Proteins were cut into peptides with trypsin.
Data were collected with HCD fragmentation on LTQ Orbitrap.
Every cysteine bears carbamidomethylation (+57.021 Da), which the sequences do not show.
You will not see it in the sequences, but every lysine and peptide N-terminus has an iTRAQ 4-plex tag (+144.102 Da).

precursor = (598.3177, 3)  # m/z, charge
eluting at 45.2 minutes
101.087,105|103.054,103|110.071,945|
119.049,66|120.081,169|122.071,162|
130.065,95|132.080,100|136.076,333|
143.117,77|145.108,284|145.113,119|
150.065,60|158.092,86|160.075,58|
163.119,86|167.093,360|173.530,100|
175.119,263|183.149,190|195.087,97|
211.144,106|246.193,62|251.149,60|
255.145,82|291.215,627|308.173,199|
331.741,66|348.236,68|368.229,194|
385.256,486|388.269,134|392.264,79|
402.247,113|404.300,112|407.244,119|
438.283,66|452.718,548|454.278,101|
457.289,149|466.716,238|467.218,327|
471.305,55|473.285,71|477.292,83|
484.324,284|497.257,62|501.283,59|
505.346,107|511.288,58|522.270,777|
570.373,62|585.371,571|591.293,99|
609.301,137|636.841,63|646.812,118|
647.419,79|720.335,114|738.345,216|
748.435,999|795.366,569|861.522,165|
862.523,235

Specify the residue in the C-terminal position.
Arginine (R)

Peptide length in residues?
It has 14 residues.

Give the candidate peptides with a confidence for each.
YVDSEGHLYTVPIR 99%

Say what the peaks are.
110.071 imm. H
136.076 imm. Y
145.108 cleaved tag
158.092 y1-NH3
167.093 int. GH-CO
175.119 y1
183.149 int. PI-CO
195.087 int. GH
211.144 int. PI
251.149 int. HL
308.173 b1
368.229 y3-NH3
385.256 y3
407.244 b2
466.716 b7^2
484.324 y4
522.270 b3
585.371 y5
591.293 b4-H2O
609.301 b4
720.335 b5-H2O
738.345 b5
748.435 y6
795.366 b6
861.522 y7

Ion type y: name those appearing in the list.
y1, y3, y4, y5, y6 and y7.

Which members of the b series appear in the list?
b1, b2, b3, b4, b5, b6 and b7.

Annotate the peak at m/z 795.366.
m/z: 795.366 | Ion: b6 | Description: the first 6 residues (YVDSEG), charge 1+

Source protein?
Caveolin-1 (CAV1, Q03135), residues 6 to 19.